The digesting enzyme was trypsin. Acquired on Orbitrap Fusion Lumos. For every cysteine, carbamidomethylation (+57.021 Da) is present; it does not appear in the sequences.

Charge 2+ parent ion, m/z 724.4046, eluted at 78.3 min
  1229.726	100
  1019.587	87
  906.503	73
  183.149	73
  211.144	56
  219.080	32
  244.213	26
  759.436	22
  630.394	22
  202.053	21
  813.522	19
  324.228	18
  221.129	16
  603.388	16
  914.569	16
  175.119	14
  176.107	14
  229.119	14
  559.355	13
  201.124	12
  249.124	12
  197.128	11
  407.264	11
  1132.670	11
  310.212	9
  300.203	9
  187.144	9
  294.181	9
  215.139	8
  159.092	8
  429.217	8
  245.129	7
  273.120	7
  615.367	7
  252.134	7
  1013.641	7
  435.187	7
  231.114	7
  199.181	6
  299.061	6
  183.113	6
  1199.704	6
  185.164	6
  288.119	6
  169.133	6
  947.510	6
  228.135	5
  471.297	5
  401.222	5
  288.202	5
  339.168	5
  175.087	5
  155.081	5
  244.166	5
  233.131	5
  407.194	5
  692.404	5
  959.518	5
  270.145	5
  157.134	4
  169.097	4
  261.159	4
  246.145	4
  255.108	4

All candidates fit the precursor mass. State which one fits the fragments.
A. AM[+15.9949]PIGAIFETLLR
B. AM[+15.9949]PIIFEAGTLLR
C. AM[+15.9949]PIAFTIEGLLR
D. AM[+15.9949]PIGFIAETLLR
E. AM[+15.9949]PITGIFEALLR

Result: B, AM[+15.9949]PIIFEAGTLLR. For the b and y ions, the match counts are 8 for A, 12 for B, 8 for C, 8 for D and 8 for E.

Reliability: 99%
Ions assigned:
155.081	b2-64
175.119	y1
183.149	int PI-28
187.144	int TL-28
197.128	int TL-18
211.144	int PI
215.139	int TL
219.080	b2
252.134	b3-64
261.159	int IF
288.202	y2
324.228	int PII
401.222	a4
429.217	b4
471.297	int PIIF
559.355	y5
615.367	y11^2
630.394	y6
692.404	precursor-64^2
759.436	y7
906.503	y8
1019.587	y9
1132.670	y10
1229.726	y11
Looks chimeric with: FTGEVTPLPVIFK/2 at m/z 724.42, with b2 249.124, y2 294.181, y3 407.264, b4 435.187, y5 603.388, y7 813.522, y8 914.569, y9 1013.641, y11 1199.704